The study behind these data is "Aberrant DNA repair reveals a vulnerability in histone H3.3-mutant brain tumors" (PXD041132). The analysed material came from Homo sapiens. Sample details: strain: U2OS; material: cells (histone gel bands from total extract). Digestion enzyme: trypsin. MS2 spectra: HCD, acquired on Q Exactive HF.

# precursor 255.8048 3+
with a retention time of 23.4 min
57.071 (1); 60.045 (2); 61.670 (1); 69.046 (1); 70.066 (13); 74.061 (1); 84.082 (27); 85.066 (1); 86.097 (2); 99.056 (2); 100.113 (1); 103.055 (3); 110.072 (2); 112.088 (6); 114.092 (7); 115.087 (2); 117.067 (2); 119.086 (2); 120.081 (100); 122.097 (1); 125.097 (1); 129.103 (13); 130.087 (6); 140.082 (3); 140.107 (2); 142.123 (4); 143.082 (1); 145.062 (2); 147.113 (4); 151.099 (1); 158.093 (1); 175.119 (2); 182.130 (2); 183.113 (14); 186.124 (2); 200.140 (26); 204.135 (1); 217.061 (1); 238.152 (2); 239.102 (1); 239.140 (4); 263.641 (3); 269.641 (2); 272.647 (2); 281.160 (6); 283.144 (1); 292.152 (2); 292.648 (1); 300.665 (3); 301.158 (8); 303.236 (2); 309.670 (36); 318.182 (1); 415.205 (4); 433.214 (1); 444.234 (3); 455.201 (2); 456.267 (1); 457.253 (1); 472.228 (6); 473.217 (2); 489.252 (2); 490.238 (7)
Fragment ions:
| m/z | ion |
|---|---|
| 120.081 | Imm-F |
| 309.670 | y6^2+ |
| 84.082 | Imm-K-NH3 |
| 129.103 | y1-H2O |
| 301.158 | y6-NH3^2+ |
| 112.088 | Imm-R-NH3 |
| 281.160 | y5^2+ |
| 130.087 | y1-NH3 |
| 147.113 | y1 |
| 415.205 | int. GSRN |
| 300.665 | y6-H2O^2+ |
| 272.647 | y5-NH3^2+ |
| 60.045 | Imm-S |
| 117.067 | int. GS-CO |
| 145.062 | int. GS |
| 186.124 | y2-H2O |
| 74.061 | y1^2+ |
| 457.253 | y4-NH3 |
| 318.182 | y3 |
| 204.135 | y2 |
| 456.267 | y4-H2O |
Putative IDs:
* FGSRNGK: 0.95
PTMs: none | Elemental formula: C32H52N12O10 | Error: -0.5 ppm | Matched intensity: 62% | Cleavages seen: 5 of 6 | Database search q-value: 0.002 | From protein: Peptidyl-prolyl cis-trans isomerase A (PPIA, P62937) | Residues the ladder does not order: S3-R4